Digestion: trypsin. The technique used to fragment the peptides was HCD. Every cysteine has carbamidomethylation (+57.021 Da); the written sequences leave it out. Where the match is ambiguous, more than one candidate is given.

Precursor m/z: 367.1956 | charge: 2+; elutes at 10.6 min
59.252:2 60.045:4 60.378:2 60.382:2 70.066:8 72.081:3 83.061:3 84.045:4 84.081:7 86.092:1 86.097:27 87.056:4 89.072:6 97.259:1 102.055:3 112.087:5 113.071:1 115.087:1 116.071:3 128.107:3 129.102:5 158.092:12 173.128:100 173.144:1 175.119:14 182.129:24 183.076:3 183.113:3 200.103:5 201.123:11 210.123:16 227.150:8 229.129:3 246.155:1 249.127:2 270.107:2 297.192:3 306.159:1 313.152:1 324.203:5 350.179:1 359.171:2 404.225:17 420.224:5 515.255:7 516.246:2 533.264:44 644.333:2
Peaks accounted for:
  175.119 y1 +R
  246.155 y2 +A
  404.225 y4 +GT
  533.264 y5 +E
  201.123 b2 +SI
  158.092 y1-NH3
  229.129 y2-NH3
  515.255 y5-H2O
  516.246 y5-NH3
  183.113 b2-H2O
  60.045 a1
  173.128 a2
  84.045 Imm-E-H2O
  86.097 Imm-L/I
  102.055 Imm-E
  112.087 Imm-R-NH3
Plausible peptides:
1. SIEGTAR - fairly confident
Formula: C29H52N10O12 | Precursor mass error: +0.0 ppm | Bonds covered: 4 of 6 | Neutral mass: 732.377 Da | Order not shown by the fragments: S1-I2, G4-T5